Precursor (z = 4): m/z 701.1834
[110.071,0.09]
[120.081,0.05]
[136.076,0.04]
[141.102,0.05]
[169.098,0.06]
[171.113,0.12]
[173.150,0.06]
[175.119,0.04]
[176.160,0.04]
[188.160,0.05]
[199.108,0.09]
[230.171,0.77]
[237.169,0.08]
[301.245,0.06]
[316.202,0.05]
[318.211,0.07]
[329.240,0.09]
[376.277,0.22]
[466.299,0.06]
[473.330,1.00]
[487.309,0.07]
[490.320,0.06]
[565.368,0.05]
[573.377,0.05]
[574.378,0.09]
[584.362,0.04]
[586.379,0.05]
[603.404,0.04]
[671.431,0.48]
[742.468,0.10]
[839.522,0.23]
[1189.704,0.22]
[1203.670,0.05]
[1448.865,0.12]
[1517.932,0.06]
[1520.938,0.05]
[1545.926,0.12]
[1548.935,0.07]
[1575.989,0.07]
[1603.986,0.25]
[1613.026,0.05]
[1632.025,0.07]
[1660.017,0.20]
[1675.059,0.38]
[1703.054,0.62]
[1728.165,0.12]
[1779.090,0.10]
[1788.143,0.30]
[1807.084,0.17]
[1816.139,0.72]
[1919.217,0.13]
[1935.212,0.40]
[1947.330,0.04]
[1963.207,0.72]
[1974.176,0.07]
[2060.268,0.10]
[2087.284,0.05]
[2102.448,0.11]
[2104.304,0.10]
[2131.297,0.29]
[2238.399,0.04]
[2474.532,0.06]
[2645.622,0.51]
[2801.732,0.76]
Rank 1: [TMT6plex]-GTVVMK[TMT6plex]DGK[TMT6plex]VIFPAPTPK[TMT6plex], confident
Molecular formula: C119[13C]16H225N25[15N]4O31S | Theoretical neutral mass: 2800.7060 Da | Mass error: -0.5 ppm | Explained intensity: 73% | Backbone bonds with an ion: 12 of 17 | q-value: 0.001 | From protein: NAD(P) transhydrogenase, mitochondrial (NNT, Q13423) | Position in protein: 425-442 | Measured neutral mass: 2800.704 Da | Residues the ladder does not order: G1-V3, M5-D7, G8-K9
Peak labels:
mz,ion
376.277,y1
473.330,y2
237.169,y2^2
574.378,y3
671.431,y4
742.468,y5
839.522,y6
1613.026,y11
487.309,b3
586.379,b4
1189.704,b7
1603.986,b9
1703.054,b10
1816.139,b11
1963.207,b12
2060.268,b13
2131.297,b14
1575.989,a9
1675.059,a10
1788.143,a11
1935.212,a12
2801.732,precursor
141.102,internal PA-CO
169.098,internal PA
171.113,internal PT-CO
199.108,internal PT
120.081,imm. F
230.171,whole tag

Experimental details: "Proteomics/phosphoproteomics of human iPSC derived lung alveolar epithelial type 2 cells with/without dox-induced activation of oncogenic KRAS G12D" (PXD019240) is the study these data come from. Material from Homo sapiens was analysed. Experimental condition: strain: iPSC line with NKX2-1 GFP and SFTPC tdTomato reporters; material: iPSC-derived alveolar epithelial type 2 cells; genotype: doxycycline-inducible KRAS G12D in AAVS1; extract: whole proteome; tmt mix: doxycycline vs vehicle. enzyme=trypsin. The measurements were made on Q Exactive HF-X. The peak lists were processed by MaxQuant, which moves fragments of known charge to their 1+ m/z.